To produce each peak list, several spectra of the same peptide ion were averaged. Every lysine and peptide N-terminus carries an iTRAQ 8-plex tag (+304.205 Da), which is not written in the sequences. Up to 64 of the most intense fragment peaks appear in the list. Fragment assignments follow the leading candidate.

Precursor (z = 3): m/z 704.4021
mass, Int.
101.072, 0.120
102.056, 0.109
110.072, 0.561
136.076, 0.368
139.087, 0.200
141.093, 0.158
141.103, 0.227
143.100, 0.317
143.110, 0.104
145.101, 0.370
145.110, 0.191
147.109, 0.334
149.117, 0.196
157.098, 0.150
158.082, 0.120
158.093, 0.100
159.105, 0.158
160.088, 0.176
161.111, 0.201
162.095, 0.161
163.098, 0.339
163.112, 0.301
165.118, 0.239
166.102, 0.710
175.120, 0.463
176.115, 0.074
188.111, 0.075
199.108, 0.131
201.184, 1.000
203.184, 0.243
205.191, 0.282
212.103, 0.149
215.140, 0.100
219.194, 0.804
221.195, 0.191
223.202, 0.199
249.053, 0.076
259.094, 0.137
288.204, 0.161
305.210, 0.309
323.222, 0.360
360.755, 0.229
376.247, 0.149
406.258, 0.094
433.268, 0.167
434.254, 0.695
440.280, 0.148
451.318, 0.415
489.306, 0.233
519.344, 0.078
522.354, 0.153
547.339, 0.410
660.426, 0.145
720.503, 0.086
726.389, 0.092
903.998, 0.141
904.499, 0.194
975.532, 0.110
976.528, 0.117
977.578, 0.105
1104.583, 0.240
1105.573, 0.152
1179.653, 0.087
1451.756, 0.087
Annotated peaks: 175.120 [y1], 288.204 [y2], 720.503 [y3], 360.755 [y3^2+], 489.306 [y6^2+], 1179.653 [y8], 1451.756 [y11], 726.389 [y11^2+], 434.254 [b1], 547.339 [b2], 660.426 [b3], 158.093 [y1-NH3], 903.998 [b12-NH3^2+], 406.258 [a1], 519.344 [a2], 102.056 [E immonium], 305.210 [intact tag], 904.499 [b12-NH3^2+ isotope]
Candidate: ELISNASDAADKLR - 99%
Molecular formula: C76[13C]14H155N25[15N]2O30
Monoisotopic mass: 2110.1844 Da
Intensity explained: 25%
Source protein: Chaperone protein HtpG (htpG, P0A6Z3)
Position in protein: 34-47
Residues whose order the peaks leave open: S4-A6, S7-D8, A9-D11

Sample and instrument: The sample comes from Escherichia coli. Fragmentation by HCD.